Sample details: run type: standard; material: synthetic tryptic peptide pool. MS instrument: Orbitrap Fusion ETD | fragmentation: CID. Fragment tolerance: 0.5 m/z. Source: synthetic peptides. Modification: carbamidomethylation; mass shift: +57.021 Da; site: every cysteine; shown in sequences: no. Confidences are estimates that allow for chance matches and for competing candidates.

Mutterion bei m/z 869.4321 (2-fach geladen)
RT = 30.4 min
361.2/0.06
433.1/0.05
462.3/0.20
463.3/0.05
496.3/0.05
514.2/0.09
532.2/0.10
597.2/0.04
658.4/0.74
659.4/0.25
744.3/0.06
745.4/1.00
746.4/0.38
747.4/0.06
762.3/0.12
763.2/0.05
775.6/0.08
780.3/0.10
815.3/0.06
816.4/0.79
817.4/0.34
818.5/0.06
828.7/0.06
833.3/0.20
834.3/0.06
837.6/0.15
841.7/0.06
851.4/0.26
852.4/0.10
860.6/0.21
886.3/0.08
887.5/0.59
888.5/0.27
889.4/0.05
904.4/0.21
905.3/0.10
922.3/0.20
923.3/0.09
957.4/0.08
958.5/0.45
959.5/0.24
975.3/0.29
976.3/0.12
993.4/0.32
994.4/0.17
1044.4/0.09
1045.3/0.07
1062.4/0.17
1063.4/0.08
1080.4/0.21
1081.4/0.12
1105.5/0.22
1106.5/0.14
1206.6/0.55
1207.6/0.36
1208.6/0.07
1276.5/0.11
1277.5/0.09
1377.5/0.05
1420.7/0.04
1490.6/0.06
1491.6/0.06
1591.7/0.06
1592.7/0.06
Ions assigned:
| m/z | ion |
|---|---|
| 361.2 | y3 |
| 462.3 | y4 |
| 658.4 | y6 |
| 745.4 | y7 |
| 816.4 | y8 |
| 887.5 | y9 |
| 958.5 | y10 |
| 1105.5 | y11 |
| 1206.6 | y12 |
| 1420.7 | y14 |
| 775.6 | y15++ |
| 433.1 | b4 |
| 532.2 | b5 |
| 780.3 | b7 |
| 851.4 | b8 |
| 922.3 | b9 |
| 993.4 | b10 |
| 1080.4 | b11 |
| 1276.5 | b13 |
| 1377.5 | b14 |
| 1490.6 | b15 |
| 1591.7 | b16 |
| 514.2 | b5-H2O |
| 762.3 | b7-H2O |
| 833.3 | b8-H2O |
| 904.4 | b9-H2O |
| 975.3 | b10-H2O |
| 1062.4 | b11-H2O |
| 860.6 | precursor-H2O++ |
| 463.3 | y4 iso1 |
| 659.4 | y6 iso1 |
| 746.4 | y7 iso1 |
| 817.4 | y8 iso1 |
| 852.4 | b8 iso1 |
| 888.5 | y9 iso1 |
| 905.3 | b9-H2O iso1 |
| 923.3 | b9 iso1 |
| 959.5 | y10 iso1 |
| 976.3 | b10-H2O iso1 |
| 994.4 | b10 iso1 |
| 1063.4 | b11-H2O iso1 |
| 1081.4 | b11 iso1 |
| 1106.5 | y11 iso1 |
| 1207.6 | y12 iso1 |
| 1277.5 | b13 iso1 |
| 1491.6 | b15 iso1 |
| 1592.7 | b16 iso1 |
Candidates, best first:
  TSEDVTM(ox)AAASPVTLTK (0.99)
Chemical formula: C72H124N18O29S
Theoretical neutral mass: 1736.8502 Da
Error: -0.3 ppm
Matched intensity: 90%
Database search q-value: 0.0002